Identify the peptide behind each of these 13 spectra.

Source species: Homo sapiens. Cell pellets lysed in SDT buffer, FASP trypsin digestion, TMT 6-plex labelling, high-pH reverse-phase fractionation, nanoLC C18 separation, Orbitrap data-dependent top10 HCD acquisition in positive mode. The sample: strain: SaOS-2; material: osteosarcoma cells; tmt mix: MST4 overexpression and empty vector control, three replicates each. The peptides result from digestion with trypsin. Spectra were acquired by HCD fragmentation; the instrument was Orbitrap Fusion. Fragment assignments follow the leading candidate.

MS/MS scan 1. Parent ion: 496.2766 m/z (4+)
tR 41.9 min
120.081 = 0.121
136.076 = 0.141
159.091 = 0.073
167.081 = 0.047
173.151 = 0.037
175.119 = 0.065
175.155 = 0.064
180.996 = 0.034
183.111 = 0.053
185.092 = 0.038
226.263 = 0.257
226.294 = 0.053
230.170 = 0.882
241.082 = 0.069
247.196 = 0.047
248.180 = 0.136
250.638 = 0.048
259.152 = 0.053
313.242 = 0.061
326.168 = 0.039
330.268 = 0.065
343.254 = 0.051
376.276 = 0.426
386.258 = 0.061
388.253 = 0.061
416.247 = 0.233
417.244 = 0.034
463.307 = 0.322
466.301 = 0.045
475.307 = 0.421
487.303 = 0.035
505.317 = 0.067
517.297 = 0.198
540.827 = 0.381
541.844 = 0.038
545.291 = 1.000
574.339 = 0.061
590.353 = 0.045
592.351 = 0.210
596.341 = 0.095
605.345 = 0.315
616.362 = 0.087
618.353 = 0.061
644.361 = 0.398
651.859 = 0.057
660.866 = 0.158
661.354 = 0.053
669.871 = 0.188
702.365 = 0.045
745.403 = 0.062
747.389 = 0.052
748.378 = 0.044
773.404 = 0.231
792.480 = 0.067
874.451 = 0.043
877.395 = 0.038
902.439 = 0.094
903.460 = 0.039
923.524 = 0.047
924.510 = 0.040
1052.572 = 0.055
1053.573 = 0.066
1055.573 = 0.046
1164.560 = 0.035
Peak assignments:
376.276 → y1
463.307 → y2
592.351 → y3
475.307 → y4++
540.827 → y5++
605.345 → y6++
669.871 → y7++
416.247 → b1
545.291 → b2
644.361 → b3
773.404 → b4
902.439 → b5
574.339 → y3-H2O
466.301 → y4-H2O++
596.341 → y6-H2O++
660.866 → y7-H2O++
661.354 → y7-NH3++
388.253 → a1
517.297 → a2
616.362 → a3
745.403 → a4
874.451 → a5
487.303 → K(+229.16)E internal
747.389 → EEMK(+229.16) internal
159.091 → imm W
230.170 → tag ion
First choice: (+229.16)-WEVEEMK(+229.16)ESK(+229.16)
Reliability: 99%

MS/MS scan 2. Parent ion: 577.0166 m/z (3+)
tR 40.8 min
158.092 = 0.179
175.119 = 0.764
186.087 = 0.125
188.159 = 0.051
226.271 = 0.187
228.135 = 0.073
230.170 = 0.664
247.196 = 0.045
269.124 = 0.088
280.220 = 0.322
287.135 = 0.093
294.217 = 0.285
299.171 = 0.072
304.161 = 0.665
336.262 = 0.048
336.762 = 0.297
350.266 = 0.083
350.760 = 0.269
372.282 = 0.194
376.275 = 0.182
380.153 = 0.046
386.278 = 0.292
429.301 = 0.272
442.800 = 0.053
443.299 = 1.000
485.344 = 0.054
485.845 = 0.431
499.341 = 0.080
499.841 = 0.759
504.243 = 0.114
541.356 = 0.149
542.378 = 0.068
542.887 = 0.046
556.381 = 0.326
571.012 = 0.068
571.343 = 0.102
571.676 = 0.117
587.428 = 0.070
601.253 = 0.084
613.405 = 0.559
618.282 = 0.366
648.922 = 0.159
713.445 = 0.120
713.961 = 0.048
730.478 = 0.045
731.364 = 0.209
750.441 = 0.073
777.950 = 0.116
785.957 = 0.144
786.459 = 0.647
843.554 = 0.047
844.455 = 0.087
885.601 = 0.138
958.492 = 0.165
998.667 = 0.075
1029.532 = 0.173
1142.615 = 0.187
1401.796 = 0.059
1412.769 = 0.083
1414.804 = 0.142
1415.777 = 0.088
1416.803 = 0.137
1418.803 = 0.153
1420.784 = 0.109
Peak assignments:
175.119 → y1
304.161 → y2
504.243 → y4
618.282 → y5
731.364 → y6
844.455 → y7
958.492 → y8
1029.532 → y9
1142.615 → y10
587.428 → b1
294.217 → b1++
350.760 → b2++
386.278 → b3++
885.601 → b4
443.299 → b4++
998.667 → b5
499.841 → b5++
556.381 → b6++
613.405 → b7++
648.922 → b8++
713.445 → b9++
158.092 → y1-NH3
287.135 → y2-NH3
601.253 → y5-NH3
571.012 → prec-H2O+++
571.343 → prec-NH3+++
186.087 → AN internal
228.135 → NL internal
299.171 → LAN internal
230.170 → tag ion
571.676 → prec-NH3+++ isotope
First choice: (+229.16)-K(+229.16)LANLINAEER
Reliability: 99%

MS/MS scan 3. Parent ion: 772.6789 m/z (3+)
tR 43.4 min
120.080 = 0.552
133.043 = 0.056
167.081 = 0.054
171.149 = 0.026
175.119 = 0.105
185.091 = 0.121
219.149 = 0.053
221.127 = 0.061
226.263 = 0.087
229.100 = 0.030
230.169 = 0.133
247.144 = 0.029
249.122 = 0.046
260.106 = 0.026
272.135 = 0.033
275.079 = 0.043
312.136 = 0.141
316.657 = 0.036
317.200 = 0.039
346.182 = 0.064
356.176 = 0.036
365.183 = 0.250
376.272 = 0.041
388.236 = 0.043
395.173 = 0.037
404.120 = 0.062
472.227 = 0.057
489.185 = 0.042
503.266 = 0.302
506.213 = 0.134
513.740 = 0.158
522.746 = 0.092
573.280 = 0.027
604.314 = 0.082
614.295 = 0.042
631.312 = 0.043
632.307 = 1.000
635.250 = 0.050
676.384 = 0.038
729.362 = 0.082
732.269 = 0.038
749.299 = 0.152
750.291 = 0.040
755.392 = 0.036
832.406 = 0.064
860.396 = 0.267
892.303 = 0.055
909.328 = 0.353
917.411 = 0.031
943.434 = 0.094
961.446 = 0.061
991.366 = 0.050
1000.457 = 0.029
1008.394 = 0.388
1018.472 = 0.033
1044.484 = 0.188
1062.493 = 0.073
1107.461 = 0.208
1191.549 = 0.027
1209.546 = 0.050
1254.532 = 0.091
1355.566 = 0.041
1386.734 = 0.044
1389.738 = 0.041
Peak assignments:
175.119 → y1
346.182 → y3
506.213 → y4
635.250 → y5
749.299 → y6
909.328 → y7
1008.394 → y8
1107.461 → y9
1254.532 → y10
1355.566 → y11
317.200 → b1
388.236 → b2
503.266 → b3
632.307 → b4
729.362 → b5
860.396 → b6
961.446 → b7
1062.493 → b8
1209.546 → b9
272.135 → y2-NH3
489.185 → y4-NH3
732.269 → y6-NH3
892.303 → y7-NH3
991.366 → y8-NH3
614.295 → b4-H2O
943.434 → b7-H2O
1044.484 → b8-H2O
1191.549 → b9-H2O
604.314 → a4
832.406 → a6
219.149 → FV-CO internal
221.127 → TF-CO internal
229.100 → PM internal
247.144 → FV internal
249.122 → TF internal
260.106 → VC(+57.02) internal
275.079 → C(+57.02)N internal
404.120 → C(+57.02)NE internal
120.080 → imm F
133.043 → imm C(cam)
230.169 → tag ion
First choice: (+229.16)-SADEPMTTFVVC(+57.02)NEC(+57.02)GNR
Reliability: 99%

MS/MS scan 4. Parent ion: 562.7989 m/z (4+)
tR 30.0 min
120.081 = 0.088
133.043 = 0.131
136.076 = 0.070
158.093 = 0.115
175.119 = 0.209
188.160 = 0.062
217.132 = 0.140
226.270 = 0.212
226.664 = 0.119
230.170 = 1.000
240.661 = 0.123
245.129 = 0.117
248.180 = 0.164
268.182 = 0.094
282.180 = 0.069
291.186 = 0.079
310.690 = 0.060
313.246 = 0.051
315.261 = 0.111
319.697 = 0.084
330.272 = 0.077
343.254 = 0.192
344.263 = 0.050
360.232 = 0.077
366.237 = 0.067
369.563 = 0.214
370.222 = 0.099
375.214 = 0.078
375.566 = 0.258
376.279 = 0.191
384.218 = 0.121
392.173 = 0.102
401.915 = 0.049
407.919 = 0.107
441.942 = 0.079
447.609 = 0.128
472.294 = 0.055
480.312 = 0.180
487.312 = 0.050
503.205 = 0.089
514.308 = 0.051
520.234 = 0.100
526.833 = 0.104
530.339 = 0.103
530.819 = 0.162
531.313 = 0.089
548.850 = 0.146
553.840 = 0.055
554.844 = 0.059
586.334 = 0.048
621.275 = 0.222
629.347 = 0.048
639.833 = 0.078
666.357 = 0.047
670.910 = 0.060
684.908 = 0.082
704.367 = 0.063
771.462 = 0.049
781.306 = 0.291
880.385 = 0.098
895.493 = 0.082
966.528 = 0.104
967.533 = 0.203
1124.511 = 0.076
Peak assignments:
175.119 → y1
392.173 → y3
520.234 → y4
621.275 → y5
781.306 → y6
880.385 → y7
1124.511 → y9
343.254 → b1
480.312 → b2
240.661 → b2++
291.186 → b3++
319.697 → b4++
384.218 → b5++
375.566 → b6+++
407.919 → b7+++
684.908 → b8++
158.093 → y1-NH3
503.205 → y4-NH3
282.180 → b3-H2O++
310.690 → b4-H2O++
375.214 → b5-H2O++
553.840 → b6-H2O++
315.261 → a1
120.081 → imm F
133.043 → imm C(cam)
230.170 → tag ion
First choice: (+229.16)-IHTGEK(+229.16)PFVC(+57.02)TQC(+57.02)GR
Reliability: 99%

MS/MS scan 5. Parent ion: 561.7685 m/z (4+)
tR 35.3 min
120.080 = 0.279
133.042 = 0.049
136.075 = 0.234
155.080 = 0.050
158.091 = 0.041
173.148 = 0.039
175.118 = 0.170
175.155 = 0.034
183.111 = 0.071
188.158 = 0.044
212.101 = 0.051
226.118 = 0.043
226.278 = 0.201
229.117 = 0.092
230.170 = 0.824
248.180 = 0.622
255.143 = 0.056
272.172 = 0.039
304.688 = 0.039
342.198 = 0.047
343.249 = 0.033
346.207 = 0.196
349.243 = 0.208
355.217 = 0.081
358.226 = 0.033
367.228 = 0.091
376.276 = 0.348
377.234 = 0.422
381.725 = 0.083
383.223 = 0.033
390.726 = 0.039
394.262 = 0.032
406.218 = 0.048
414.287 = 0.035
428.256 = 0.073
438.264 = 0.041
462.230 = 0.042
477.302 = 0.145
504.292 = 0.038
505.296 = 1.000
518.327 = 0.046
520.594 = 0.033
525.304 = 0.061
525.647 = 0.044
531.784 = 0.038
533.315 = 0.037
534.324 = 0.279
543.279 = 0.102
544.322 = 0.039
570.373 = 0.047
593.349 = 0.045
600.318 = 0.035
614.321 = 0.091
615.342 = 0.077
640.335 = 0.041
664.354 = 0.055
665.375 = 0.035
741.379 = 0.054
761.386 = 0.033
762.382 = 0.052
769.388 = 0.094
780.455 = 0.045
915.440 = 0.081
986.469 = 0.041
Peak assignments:
175.118 → y1
272.172 → y2
428.256 → y4
543.279 → y5
614.321 → y6
761.386 → y7
367.228 → b1
640.335 → b3
769.388 → b4
462.230 → b6++
158.091 → y1-NH3
255.143 → y2-NH3
120.080 → imm F
133.042 → imm C(cam)
230.170 → tag ion
First choice: (+229.16)-HLC(+57.02)EPGADGSETFADGVPR
Reliability: 99%

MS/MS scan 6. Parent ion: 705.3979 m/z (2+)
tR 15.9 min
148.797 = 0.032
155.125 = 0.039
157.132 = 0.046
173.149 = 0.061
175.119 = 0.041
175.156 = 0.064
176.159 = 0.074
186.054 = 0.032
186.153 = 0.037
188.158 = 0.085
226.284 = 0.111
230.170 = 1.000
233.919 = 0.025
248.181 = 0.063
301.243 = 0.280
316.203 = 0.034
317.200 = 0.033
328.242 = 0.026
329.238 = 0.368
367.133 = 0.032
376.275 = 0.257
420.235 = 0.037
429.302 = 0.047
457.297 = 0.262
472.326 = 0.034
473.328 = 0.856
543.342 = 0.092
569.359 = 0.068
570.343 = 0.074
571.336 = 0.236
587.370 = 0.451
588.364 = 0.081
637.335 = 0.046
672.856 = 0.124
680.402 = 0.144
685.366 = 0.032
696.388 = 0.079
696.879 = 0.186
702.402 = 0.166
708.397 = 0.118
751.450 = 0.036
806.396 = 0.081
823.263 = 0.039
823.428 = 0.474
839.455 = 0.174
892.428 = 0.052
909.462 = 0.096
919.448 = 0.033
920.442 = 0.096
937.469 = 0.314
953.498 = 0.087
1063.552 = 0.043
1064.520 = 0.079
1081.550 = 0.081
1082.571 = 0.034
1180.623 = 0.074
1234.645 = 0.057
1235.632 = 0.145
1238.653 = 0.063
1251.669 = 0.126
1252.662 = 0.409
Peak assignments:
376.275 → y1
473.328 → y2
587.370 → y3
702.402 → y4
839.455 → y5
420.235 → y5++
953.498 → y6
1081.550 → y7
329.238 → b1
457.297 → b2
571.336 → b3
708.397 → b4
823.428 → b5
937.469 → b6
569.359 → y3-H2O
570.343 → y3-NH3
685.366 → y4-NH3
1063.552 → y7-H2O
806.396 → b5-NH3
920.442 → b6-NH3
301.243 → a1
429.302 → a2
543.342 → a3
680.402 → a4
696.388 → prec-H2O++
696.879 → prec-NH3++
367.133 → NHD internal
230.170 → tag ion
First choice: (+229.16)-VQNHDNPK(+229.16)
Reliability: 99%

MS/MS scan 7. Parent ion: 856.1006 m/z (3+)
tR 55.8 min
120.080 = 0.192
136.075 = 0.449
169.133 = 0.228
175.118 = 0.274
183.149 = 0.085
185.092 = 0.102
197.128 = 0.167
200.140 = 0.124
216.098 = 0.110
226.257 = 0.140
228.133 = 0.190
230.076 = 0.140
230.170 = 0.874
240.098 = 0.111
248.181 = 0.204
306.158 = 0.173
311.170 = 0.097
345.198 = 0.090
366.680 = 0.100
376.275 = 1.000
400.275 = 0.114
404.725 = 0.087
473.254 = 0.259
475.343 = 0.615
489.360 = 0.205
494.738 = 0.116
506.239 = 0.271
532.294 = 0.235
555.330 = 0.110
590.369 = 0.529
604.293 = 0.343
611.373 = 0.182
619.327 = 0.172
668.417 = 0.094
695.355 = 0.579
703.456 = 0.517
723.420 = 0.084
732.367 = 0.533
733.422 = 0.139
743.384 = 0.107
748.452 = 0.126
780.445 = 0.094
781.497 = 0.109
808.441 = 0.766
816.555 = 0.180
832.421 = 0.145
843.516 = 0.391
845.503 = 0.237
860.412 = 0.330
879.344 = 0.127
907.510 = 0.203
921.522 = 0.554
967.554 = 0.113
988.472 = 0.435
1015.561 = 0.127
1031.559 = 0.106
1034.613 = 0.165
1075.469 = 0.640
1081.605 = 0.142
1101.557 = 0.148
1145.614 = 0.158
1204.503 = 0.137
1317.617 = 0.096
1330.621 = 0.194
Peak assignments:
175.118 → y1
306.158 → y2
506.239 → y4
879.344 → y7
1075.469 → y9
1204.503 → y10
1317.617 → y11
532.294 → b3
695.355 → b4
808.441 → b5
921.522 → b6
1034.613 → b7
780.445 → a5
136.075 → imm Y
230.170 → tag ion
First choice: (+229.16)-SNTYILINTLEPVEEDAEMR
Reliability: 99%

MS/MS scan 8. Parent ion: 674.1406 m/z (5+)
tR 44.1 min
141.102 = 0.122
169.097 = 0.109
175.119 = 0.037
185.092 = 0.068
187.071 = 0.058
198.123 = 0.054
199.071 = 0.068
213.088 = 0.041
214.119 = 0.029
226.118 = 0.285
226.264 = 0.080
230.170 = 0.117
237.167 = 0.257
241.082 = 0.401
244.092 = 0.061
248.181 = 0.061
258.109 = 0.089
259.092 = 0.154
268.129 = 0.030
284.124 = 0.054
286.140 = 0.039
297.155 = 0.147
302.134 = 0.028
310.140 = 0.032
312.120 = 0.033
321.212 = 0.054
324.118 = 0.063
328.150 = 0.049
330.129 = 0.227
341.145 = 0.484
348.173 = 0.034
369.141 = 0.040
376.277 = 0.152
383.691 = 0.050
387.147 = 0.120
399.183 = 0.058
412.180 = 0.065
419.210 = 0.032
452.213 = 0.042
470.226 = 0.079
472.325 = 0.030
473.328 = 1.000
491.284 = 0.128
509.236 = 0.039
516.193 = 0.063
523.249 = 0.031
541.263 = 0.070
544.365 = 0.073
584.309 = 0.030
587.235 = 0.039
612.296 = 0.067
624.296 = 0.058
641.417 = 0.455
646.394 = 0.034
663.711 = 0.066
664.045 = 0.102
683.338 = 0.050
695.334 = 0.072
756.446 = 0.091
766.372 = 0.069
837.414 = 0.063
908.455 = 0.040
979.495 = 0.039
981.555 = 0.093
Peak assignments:
376.277 → y1
473.328 → y2
237.167 → y2++
544.365 → y3
641.417 → y4
321.212 → y4++
756.446 → y5
981.555 → y7
491.284 → y7++
259.092 → b2
330.129 → b3
387.147 → b4
516.193 → b5
587.235 → b6
241.082 → b2-H2O
312.120 → b3-H2O
369.141 → b4-H2O
302.134 → a3
141.102 → AP-CO internal
169.097 → AP internal
185.092 → DP-CO internal
187.071 → GE internal
198.123 → PQ-CO internal
213.088 → DP internal
214.119 → AAA internal
226.118 → PQ internal
244.092 → QD internal
258.109 → EAG internal
284.124 → DPA internal
297.155 → PQA internal
310.140 → PTE-H2O internal
328.150 → PTE internal
341.145 → PQD internal
412.180 → APQD internal
470.226 → PTEAA internal
509.236 → PQDPA internal
541.263 → PTEAAA internal
624.296 → PQAPTE internal
230.170 → tag ion
First choice: (+42.01)-SEAGEATTTTTTTLPQAPTEAAAAAPQDPAPK(+229.16)
Reliability: 90%

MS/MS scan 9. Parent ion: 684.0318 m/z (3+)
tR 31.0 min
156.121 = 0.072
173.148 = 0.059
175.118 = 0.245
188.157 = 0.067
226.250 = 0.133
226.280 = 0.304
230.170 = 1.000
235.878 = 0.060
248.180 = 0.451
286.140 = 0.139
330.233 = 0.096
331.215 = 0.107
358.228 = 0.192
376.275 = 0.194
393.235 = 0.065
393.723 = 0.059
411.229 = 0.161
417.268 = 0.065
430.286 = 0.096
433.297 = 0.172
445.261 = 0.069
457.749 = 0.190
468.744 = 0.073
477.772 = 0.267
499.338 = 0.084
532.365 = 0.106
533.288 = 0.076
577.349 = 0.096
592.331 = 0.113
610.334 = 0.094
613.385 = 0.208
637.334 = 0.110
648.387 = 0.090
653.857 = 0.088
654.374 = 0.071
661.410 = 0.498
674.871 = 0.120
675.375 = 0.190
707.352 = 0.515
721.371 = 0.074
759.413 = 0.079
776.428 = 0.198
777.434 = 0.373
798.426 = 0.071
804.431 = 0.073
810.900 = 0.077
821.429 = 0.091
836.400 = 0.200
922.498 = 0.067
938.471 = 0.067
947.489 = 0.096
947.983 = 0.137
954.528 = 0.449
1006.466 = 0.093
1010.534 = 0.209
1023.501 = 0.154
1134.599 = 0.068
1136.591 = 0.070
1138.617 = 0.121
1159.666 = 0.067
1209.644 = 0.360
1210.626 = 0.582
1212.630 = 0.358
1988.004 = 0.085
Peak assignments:
175.118 → y1
411.229 → y4++
468.744 → y5++
1023.501 → y6
1136.591 → y7
637.334 → y8++
810.900 → y11++
331.215 → b1
430.286 → b2
577.349 → b3
648.387 → b4
777.434 → b5
457.749 → b6++
938.471 → b12++
675.375 → y3-NH3
804.431 → y4-NH3
1006.466 → y6-NH3
759.413 → b5-H2O
230.170 → tag ion
First choice: (+229.16)-TVFAEHISDEC(+57.02)K(+229.16)R
Reliability: 99%

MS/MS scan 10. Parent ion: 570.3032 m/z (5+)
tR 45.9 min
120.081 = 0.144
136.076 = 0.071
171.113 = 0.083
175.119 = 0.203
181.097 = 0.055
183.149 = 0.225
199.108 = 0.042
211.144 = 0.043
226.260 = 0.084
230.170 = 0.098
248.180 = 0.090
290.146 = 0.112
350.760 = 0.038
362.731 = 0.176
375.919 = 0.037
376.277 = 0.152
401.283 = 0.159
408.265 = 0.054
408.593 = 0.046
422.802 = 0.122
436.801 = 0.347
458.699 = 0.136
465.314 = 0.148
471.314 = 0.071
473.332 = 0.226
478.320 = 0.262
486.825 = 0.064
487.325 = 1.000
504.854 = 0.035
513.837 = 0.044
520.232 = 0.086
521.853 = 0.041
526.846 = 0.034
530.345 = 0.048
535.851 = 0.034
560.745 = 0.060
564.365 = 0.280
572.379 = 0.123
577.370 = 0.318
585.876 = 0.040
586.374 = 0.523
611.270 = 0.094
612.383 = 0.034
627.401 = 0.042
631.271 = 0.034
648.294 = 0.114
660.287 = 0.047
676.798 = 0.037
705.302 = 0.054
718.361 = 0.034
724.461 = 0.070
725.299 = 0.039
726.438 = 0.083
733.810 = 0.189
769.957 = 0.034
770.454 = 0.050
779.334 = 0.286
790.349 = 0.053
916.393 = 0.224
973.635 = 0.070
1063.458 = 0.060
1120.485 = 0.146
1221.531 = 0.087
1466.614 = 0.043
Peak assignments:
175.119 → y1
290.146 → y2
520.232 → y4
648.294 → y5
779.334 → y6
916.393 → y7
458.699 → y7++
1063.458 → y8
1120.485 → y9
560.745 → y9++
1221.531 → y10
611.270 → y10++
705.302 → y12++
1466.614 → y13
733.810 → y13++
790.349 → y14++
350.760 → b2++
401.283 → b3++
436.801 → b4++
973.635 → b5
487.325 → b5++
535.851 → b6++
586.374 → b7++
631.271 → y5-NH3
725.299 → y13-NH3++
478.320 → b5-H2O++
526.846 → b6-H2O++
577.370 → b7-H2O++
171.113 → LG internal
181.097 → TP-H2O internal
183.149 → PL-CO internal
199.108 → TP internal
211.144 → PL internal
120.081 → imm F
230.170 → tag ion
First choice: (+229.16)-K(+229.16)LTATPTPLGGMTGFHMQTEDR
Reliability: 99%

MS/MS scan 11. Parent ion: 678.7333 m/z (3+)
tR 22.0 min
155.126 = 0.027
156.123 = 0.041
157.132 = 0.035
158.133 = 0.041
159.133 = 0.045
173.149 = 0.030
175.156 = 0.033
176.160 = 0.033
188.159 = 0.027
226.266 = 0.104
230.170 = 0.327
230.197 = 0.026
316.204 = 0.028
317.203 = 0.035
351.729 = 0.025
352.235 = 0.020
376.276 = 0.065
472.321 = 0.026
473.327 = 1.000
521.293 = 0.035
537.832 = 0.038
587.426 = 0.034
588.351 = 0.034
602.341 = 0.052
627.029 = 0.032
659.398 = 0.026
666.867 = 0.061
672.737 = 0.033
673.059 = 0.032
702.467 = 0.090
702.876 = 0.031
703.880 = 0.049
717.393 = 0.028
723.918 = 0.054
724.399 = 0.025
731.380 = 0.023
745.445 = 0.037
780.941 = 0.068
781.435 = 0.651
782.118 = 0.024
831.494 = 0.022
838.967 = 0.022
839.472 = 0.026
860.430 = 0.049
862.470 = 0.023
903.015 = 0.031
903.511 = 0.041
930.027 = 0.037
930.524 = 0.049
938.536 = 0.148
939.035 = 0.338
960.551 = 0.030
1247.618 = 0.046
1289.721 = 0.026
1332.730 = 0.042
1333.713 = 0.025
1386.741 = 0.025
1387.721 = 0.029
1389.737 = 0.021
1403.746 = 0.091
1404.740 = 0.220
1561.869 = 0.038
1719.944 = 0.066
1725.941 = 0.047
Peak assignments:
376.276 → y1
473.327 → y2
588.351 → y3
717.393 → y4
537.832 → y5++
602.341 → y6++
1332.730 → y7
666.867 → y7++
724.399 → y8++
587.426 → b1
702.467 → b2
351.729 → b2++
831.494 → b3
960.551 → b4
659.398 → b5++
723.918 → b6++
1561.869 → b7
781.435 → b7++
672.737 → prec-H2O+++
673.059 → prec-NH3+++
731.380 → DEEK(+229.16) internal
230.170 → tag ion
First choice: (+229.16)-K(+229.16)DEEK(+229.16)EDPK(+229.16)
Reliability: 99%

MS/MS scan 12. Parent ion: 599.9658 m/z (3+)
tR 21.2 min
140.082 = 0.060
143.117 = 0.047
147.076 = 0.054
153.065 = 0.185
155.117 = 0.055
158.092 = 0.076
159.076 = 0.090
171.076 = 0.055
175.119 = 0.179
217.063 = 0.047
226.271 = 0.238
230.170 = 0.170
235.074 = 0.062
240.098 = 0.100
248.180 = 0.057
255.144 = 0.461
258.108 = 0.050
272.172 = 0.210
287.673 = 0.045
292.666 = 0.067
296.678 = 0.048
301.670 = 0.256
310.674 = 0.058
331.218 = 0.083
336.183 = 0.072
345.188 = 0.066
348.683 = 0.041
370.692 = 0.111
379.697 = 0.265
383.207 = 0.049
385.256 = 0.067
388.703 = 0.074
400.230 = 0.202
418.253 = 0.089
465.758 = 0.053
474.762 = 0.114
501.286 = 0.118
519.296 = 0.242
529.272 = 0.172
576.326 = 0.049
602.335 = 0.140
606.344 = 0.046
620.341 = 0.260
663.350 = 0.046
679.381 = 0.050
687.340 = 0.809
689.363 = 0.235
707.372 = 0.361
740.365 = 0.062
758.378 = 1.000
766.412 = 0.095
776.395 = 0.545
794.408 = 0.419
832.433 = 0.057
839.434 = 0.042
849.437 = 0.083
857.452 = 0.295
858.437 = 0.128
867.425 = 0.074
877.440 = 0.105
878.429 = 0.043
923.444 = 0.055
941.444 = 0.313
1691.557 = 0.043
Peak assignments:
175.119 → y1
272.172 → y2
400.230 → y3
529.272 → y4
687.340 → y6
758.378 → y7
379.697 → y7++
857.452 → y8
331.218 → b1
418.253 → b2
519.296 → b3
620.341 → b4
707.372 → b5
794.408 → b6
941.444 → b7
158.092 → y1-NH3
255.144 → y2-NH3
383.207 → y3-NH3
740.365 → y7-H2O
370.692 → y7-H2O++
839.434 → y8-H2O
501.286 → b3-H2O
602.335 → b4-H2O
689.363 → b5-H2O
776.395 → b6-H2O
877.440 → b7-CH4SO
679.381 → a5
766.412 → a6
159.076 → AS internal
217.063 → SM(+15.99)-H2O internal
235.074 → SM(+15.99) internal
240.098 → EQ-H2O internal
258.108 → EQ internal
230.170 → tag ion
First choice: (+229.16)-TSTTSSM(+15.99)VASAEQPR
Reliability: 99%

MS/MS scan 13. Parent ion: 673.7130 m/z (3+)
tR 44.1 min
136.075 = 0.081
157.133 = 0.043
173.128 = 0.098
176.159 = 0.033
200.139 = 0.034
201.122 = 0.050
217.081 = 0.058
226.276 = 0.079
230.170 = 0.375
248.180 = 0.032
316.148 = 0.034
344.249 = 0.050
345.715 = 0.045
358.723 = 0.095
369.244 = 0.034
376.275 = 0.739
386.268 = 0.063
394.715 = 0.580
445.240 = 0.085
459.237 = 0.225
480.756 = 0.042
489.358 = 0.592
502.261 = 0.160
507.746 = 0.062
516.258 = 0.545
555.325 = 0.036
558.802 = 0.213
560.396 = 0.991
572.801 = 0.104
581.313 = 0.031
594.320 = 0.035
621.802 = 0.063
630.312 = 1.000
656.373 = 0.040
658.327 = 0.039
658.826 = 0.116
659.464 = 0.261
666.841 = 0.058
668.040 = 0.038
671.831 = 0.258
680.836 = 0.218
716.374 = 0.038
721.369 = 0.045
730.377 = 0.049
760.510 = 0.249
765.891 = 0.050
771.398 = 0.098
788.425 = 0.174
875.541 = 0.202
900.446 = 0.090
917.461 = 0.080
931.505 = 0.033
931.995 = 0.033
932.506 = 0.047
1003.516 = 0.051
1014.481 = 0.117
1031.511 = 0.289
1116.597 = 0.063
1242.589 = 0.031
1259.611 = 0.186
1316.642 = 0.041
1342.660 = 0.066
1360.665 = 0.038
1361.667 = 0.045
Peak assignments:
376.275 → y1
489.358 → y2
560.396 → y3
659.464 → y4
760.510 → y5
875.541 → y6
386.268 → b1
788.425 → b4
394.715 → b4++
917.461 → b5
459.237 → b5++
1031.511 → b6
516.258 → b6++
572.801 → b7++
1259.611 → b8
630.312 → b8++
1360.665 → b9
680.836 → b9++
730.377 → b10++
765.891 → b11++
555.325 → b2-NH3
656.373 → b3-NH3
771.398 → b4-NH3
900.446 → b5-NH3
1014.481 → b6-NH3
507.746 → b6-NH3++
1242.589 → b8-NH3
621.802 → b8-NH3++
1342.660 → b9-H2O
671.831 → b9-H2O++
721.369 → b10-H2O++
1003.516 → a6
668.040 → prec-NH3+++
173.128 → TV-CO internal
201.122 → TV internal
217.081 → TD internal
316.148 → DTV internal
230.170 → tag ion
1361.667 → b9 isotope
First choice: (+229.16)-RWTDENIDTVALK(+229.16)
Reliability: 99%